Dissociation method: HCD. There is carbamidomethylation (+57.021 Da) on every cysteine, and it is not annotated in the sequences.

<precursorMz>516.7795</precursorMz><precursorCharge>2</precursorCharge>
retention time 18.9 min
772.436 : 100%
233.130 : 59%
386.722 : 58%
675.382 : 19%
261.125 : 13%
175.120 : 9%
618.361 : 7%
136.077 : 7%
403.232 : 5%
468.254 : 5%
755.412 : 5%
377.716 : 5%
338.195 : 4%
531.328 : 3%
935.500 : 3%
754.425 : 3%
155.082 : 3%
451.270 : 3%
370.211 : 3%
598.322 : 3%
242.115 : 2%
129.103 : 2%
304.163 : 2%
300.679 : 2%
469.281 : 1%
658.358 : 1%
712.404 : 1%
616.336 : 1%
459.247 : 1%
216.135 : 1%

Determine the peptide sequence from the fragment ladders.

The precursor ion at m/z 516.7795 carries charge 2+, so its neutral mass is 1031.544 Da.

We read the y series from the C-terminus, starting from water plus a proton (19.018):
y1 175.120: +156.102 = R
y2 304.163: +129.043 = E
y3 403.232: +99.069 = V
y4 531.328: +128.096 = K
y5 618.361: +87.033 = S
y6 675.382: +57.021 = G
y7 772.436: +97.054 = P
y8 935.500: +163.064 = Y
Remaining mass between the last y ion and MH+: 97.05 = P

With a calculated mass of 1031.540 Da, PYPGSKVER is the matched peptide.

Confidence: 0.99
Labelled peaks: 175.120 (y1 +R); 304.163 (y2 +E); 403.232 (y3 +V); 531.328 (y4 +K); 618.361 (y5 +S); 675.382 (y6 +G); 338.195 (y6++); 772.436 (y7 +P); 386.722 (y7++); 935.500 (y8 +Y); 468.254 (y8++); 261.125 (b2 +PY); 300.679 (y5-H2O++); 658.358 (y6-NH3); 754.425 (y7-H2O); 755.412 (y7-NH3); 377.716 (y7-H2O++); 459.247 (y8-H2O++); 233.130 (a2); 155.082 (int PG); 216.135 (int SK); 242.115 (int PGS); 370.211 (int PGSK); 469.281 (int PGSKV); 598.322 (int PGSKVE); 136.077 (imm. Y)